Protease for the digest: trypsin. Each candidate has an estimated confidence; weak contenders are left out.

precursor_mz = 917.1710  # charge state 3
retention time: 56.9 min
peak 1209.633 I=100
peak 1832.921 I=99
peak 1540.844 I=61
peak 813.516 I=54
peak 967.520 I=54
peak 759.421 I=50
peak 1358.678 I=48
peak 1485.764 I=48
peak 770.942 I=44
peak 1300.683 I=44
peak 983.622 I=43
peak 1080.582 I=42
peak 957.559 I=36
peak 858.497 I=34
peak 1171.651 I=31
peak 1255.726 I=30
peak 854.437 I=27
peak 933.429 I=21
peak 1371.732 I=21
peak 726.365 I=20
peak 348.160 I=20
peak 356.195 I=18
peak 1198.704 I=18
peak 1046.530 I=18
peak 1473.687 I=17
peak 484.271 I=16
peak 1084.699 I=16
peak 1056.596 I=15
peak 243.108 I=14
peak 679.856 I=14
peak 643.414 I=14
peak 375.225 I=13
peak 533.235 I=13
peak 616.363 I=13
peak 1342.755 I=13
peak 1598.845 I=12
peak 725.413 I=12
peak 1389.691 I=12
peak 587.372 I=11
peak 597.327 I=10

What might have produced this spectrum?
AGNLKPGDTIIEPTSGNTGIGLALAAAVK, probability 0.99

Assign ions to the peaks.
b12 1209.633, y17 1540.844, y9 813.516, b10 967.520, y17^2+ 770.942, y11 983.622, b11 1080.582, y14 1255.726, b9 854.437, b4 356.195, y13 1198.704, b5 484.271, y12 1084.699, y22^2+ 1056.596, b3 243.108, y7 643.414, y15 1342.755, b14-18 1389.691, int(PGDTII) 597.327

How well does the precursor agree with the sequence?
m/z calculated: 917.1747. Resulting error: -4.0 ppm.

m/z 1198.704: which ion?
The signal at m/z 1198.704 is annotated y13: the last 13 residues (NTGIGLALAAAVK), charge 1+.

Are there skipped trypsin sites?
Missed cleavages: none.